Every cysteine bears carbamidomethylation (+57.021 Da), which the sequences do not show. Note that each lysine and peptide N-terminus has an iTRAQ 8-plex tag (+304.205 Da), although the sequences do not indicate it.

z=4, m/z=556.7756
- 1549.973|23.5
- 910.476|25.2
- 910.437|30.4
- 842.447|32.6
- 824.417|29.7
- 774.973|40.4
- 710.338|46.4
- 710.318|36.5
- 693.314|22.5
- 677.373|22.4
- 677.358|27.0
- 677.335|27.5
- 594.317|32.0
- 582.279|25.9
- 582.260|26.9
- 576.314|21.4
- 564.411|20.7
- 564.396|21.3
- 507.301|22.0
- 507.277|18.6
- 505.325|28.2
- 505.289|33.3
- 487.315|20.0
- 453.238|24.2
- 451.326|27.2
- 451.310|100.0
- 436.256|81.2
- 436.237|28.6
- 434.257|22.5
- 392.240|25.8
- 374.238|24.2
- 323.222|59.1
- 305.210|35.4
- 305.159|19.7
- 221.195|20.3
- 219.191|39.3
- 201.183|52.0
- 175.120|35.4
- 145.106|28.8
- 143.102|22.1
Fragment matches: y1 +R (175.120), y3 +MF (453.238), y4 +E (582.279), y5 +Q (710.338), y7 +SI (910.437), b1 +M (436.256), b2 +A (507.301), b3 +S (594.317), b5 +TF (842.447), y2-NH3 (305.159), y5-NH3 (693.314), b3-H2O (576.314), b4-H2O (677.358), b5-H2O (824.417)
Possible sequences:
1) MASTFIGNSTSIQEMFR (0.90)
Formula: C89[13C]7H154N25[15N]O30S2; Calculated monoisotopic mass: 2223.0971 Da; Precursor error: -10.7 ppm; Bond coverage: 9 of 16; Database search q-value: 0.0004; Order taken from the database: T4-F5, I6-T10, S11-I12, M15-F16

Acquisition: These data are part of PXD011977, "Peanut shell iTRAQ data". The material is from Arachis hypogaea. Sample details: run type: fraction series; material: shell; extract: high-pH reversed-phase peptide fraction; itraq channels: mixed treatment conditions. Peptides were generated by digestion with trypsin. Instrument used: TripleTOF 5600.